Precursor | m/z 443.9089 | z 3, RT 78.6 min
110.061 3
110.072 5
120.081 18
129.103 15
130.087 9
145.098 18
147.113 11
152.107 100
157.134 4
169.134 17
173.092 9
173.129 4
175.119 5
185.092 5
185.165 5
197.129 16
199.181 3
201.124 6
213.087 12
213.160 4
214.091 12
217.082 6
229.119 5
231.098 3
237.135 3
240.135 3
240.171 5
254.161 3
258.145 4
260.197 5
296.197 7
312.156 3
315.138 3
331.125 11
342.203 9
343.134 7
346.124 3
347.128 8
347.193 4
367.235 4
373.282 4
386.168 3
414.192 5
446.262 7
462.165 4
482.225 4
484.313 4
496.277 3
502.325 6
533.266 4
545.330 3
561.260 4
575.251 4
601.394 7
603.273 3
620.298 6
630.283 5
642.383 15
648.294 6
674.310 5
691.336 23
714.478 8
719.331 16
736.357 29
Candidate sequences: {"ISENMIPVVAEK": 0.90}
Molecular formula: C58H100N14O19S | Calculated monoisotopic mass: 1328.7010 Da | Precursor error: +2.9 ppm | Matched intensity: 16% | Bond coverage: 7 of 11 | Organism: Mus musculus | Observed mass: 1328.705 Da
Fragment matches:
129.103,y1-H2O
130.087,y1-NH3
147.113,y1
173.129,a2
201.124,b2
258.145,y2-H2O
312.156,b3-H2O
347.193,y3
446.262,y4
545.330,y5
575.251,b5
642.383,y6

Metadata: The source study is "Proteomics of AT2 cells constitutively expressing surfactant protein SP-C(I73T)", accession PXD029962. The sample comes from Mus musculus. Conditions of this sample: strain: C57BL/6J; material: isolated lung alveolar type 2 cells; genotype: Sftpc I73T knock-in (I73T/CreERT). The proteins were cleaved with trypsin. Fragment spectra were generated by HCD and measured on Q Exactive HF.